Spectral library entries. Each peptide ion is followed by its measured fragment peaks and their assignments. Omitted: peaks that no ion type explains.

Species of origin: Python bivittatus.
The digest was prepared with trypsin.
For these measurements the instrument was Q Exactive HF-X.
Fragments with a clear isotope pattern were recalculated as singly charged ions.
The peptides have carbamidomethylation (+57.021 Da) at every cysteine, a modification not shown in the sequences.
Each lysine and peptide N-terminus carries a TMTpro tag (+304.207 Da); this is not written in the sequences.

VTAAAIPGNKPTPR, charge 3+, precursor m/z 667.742
x=175.119 y=11 y1 | x=244.129 y=4 int(TAA) | x=255.145 y=5 y2-NH3 | x=272.172 y=4 y2 | x=305.214 y=13 intact tag | x=315.166 y=6 int(TAAA) | x=376.288 y=9 a1 | x=404.283 y=18 b1
x=470.272 y=9 y4 | x=505.330 y=5 b2 | x=576.368 y=11 b3 | x=647.405 y=21 b4 | x=701.426 y=7 int(PGNK) | x=718.442 y=36 b5 | x=831.526 y=14 b6 | x=1073.637 y=5 y7
x=1153.666 y=9 y8-NH3 | x=1170.691 y=100 y8 | x=1283.773 y=12 y9 | x=1354.813 y=10 y10 | x=1425.852 y=10 y11 | x=1496.886 y=8 y12 | x=1597.934 y=18 y13 | x=2001.209 y=60 parent
Confidence: 99%

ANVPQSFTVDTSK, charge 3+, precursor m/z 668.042
x=120.081 y=19 F immonium | x=173.128 y=6 int(TV-CO) | x=198.124 y=3 int(PQ-CO) | x=201.123 y=3 int(TV) | x=207.113 y=5 int(SF-CO) | x=215.103 y=1 int(VD) | x=217.082 y=3 int(DT) | x=221.129 y=1 int(FT-CO)
x=226.119 y=21 int(PQ) | x=231.113 y=2 int(FT-H2O) | x=235.108 y=2 int(SF) | x=249.123 y=3 int(FT) | x=295.140 y=18 int(PQS-H2O) | x=305.214 y=5 intact tag | x=313.151 y=9 int(PQS) | x=316.150 y=2 int(TVD)
x=318.145 y=8 int(SFT-H2O) | x=336.155 y=3 int(SFT) | x=376.252 y=6 b1 | x=451.320 y=22 y1 | x=460.220 y=1 int(PQSF) | x=462.299 y=1 a2 | x=490.295 y=31 b2 | x=538.353 y=21 y2
x=561.369 y=19 a3 | x=589.364 y=100 b3 | x=621.391 y=1 y3-H2O | x=639.400 y=17 y3 | x=686.416 y=5 b4 | x=736.417 y=8 y4-H2O | x=754.428 y=25 y4 | x=786.480 y=2 a5
x=814.475 y=15 b5 | x=835.485 y=2 y5-H2O | x=853.496 y=7 y5 | x=883.496 y=11 b6-H2O | x=901.507 y=9 b6 | x=936.533 y=1 y6-H2O | x=954.544 y=4 y6 | x=1030.564 y=2 b7-H2O
x=1048.574 y=1 b7 | x=1131.611 y=5 b8-H2O | x=1149.623 y=3 b8
Confidence: 99%

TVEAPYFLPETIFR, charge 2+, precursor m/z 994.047
x=120.081 y=4 F immonium | x=136.076 y=2 Y immonium | x=175.119 y=9 y1 | x=227.103 y=1 int(PE) | x=261.124 y=1 int(PY) | x=305.161 y=2 y2-NH3 | x=305.214 y=6 intact tag | x=310.140 y=3 int(PET-H2O)
x=322.187 y=1 y2 | x=328.150 y=3 int(PET) | x=378.267 y=3 a1 | x=406.262 y=15 b1 | x=408.192 y=2 int(PYF) | x=435.272 y=1 y3 | x=441.235 y=1 int(LPET) | x=477.336 y=2 a2
x=487.319 y=2 b2-H2O | x=505.331 y=7 b2 | x=536.320 y=9 y4 | x=606.379 y=2 a3 | x=634.373 y=21 b3 | x=677.415 y=3 a4 | x=705.410 y=20 b4 | x=745.388 y=4 y6-NH3
x=762.415 y=12 y6 | x=875.498 y=3 y7 | x=965.527 y=5 b6 | x=1022.566 y=4 y8 | x=1084.602 y=2 a7 | x=1112.595 y=8 b7 | x=1185.630 y=2 y9 | x=1225.680 y=9 b8
x=1282.684 y=34 y10 | x=1353.722 y=21 y11 | x=1464.752 y=2 y12-H2O | x=1482.764 y=12 y12 | x=1581.832 y=14 y13 | x=1987.086 y=100 parent
Confidence: 99%